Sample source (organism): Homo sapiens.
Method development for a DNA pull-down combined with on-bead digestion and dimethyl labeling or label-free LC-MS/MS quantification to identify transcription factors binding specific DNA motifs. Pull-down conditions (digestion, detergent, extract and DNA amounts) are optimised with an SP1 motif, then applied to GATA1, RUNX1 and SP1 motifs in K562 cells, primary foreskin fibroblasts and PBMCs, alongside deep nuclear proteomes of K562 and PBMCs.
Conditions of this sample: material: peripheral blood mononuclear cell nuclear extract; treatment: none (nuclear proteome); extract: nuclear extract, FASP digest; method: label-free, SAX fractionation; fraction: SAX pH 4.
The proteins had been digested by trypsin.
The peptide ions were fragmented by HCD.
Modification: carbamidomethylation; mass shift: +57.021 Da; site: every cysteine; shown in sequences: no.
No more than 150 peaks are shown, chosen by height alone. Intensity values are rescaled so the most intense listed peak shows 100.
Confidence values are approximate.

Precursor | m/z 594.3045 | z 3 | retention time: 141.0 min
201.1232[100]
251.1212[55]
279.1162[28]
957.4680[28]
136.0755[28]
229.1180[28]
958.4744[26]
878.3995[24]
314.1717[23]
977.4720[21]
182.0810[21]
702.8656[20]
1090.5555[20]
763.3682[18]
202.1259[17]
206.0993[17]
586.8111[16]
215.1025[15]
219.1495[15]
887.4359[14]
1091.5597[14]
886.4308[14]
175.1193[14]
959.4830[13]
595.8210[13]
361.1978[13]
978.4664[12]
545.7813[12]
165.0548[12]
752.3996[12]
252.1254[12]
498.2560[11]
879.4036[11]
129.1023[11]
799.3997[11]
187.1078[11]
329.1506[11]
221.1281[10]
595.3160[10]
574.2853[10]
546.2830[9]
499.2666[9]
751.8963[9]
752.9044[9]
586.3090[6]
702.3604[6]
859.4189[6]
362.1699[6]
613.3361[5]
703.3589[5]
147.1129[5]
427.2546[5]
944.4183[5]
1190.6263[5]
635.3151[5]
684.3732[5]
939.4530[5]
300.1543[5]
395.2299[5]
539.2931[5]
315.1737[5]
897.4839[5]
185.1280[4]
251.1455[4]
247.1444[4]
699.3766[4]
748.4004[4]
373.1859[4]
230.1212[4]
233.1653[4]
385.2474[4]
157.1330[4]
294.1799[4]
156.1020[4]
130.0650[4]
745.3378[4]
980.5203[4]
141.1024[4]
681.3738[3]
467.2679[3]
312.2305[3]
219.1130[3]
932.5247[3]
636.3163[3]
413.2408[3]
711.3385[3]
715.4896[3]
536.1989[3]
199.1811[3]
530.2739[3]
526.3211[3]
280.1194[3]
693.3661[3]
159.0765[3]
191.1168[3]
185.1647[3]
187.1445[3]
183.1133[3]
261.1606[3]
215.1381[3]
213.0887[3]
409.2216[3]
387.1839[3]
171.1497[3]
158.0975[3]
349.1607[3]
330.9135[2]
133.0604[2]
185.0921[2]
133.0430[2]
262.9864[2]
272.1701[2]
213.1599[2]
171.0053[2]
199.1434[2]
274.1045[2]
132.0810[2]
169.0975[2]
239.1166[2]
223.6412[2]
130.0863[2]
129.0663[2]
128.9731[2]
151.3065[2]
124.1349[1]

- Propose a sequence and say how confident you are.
  MFVDVVLVDQHHWR
Reliability: 99%

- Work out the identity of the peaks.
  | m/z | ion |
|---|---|
| 251.1212 | a2 |
| 279.1162 | b2 |
| 878.3995 | y6 |
| 314.1717 | internal VDV |
| 977.4720 | y7 |
| 1090.5555 | y8 |
| 763.3682 | y5 |
| 1091.5597 | y8 isotope |
| 175.1193 | y1 |
| 361.1978 | y2 |
| 545.7813 | y8++ |
| 752.3996 | y12++ isotope |
| 252.1254 | a2 isotope |
| 498.2560 | y3 |
| 879.4036 | y6 isotope |
| 546.2830 | y8++ isotope |
| 751.8963 | y12++ |
| 752.9044 | y12++ 2nd isotope |
| 586.3090 | y9-H2O++ |
| 702.3604 | y11++ |
| 362.1699 | internal FVD |
| 427.2546 | internal DVVL |
| 635.3151 | y4 |
| 315.1737 | internal VDV isotope |
| 312.2305 | internal VVL |
| 636.3163 | y4 isotope |
| 413.2408 | internal VDVV |
| 280.1194 | b2 isotope |